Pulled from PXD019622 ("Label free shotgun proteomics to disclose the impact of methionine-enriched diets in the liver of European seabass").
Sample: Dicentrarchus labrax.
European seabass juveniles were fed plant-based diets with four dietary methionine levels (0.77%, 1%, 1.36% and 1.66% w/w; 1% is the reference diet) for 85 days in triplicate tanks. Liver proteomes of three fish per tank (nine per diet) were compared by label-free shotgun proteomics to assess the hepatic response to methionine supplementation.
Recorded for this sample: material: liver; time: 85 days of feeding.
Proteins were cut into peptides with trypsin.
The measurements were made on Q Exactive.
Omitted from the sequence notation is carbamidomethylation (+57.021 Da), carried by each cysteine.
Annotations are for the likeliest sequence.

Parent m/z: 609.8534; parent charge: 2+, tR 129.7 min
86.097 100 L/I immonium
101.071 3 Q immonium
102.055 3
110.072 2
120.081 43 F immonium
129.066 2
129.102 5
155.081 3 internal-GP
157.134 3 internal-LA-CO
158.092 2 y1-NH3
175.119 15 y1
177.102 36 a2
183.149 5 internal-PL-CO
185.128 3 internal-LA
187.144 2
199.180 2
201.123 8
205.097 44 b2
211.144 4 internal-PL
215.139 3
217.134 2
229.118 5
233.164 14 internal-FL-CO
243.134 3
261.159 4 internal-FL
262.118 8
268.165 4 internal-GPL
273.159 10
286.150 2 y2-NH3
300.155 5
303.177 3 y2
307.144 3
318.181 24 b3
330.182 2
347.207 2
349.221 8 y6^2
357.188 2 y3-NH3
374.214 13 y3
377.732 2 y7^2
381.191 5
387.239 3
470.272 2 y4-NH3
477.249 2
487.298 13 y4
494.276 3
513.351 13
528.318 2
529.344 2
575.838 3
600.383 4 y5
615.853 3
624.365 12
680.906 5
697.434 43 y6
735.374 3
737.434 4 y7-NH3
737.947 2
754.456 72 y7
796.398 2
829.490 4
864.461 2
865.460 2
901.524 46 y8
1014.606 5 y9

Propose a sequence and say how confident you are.
GFLFGPLLAQR
Probability: 0.99